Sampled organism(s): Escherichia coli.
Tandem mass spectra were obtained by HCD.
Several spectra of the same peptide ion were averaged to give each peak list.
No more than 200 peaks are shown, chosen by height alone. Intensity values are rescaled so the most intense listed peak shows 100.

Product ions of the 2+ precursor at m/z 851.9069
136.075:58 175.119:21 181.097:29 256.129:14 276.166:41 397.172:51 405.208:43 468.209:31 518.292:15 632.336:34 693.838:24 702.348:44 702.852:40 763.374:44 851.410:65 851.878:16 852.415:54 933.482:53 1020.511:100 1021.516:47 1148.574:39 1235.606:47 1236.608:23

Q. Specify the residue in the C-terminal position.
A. R = arginine.

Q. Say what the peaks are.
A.
y1: 175.119
y2: 276.166
y3: 405.208
y4: 518.292
y5: 632.336
y6: 763.374
y8: 933.482
y9: 1020.511
y10: 1148.574
y11: 1235.606
y13^2: 702.348
b4: 397.172
b5: 468.209
y13-17^2: 693.838
int(PAS): 256.129
y13^2 isotope: 702.852
y9 isotope: 1021.516
y11 isotope: 1236.608

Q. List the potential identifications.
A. Q[Gln->pyro-Glu]STPASQSGLMNIETR (0.99)

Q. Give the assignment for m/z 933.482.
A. At m/z 933.482 the ion is y8, which denotes the last 8 residues (GLMNIETR), charge 1+.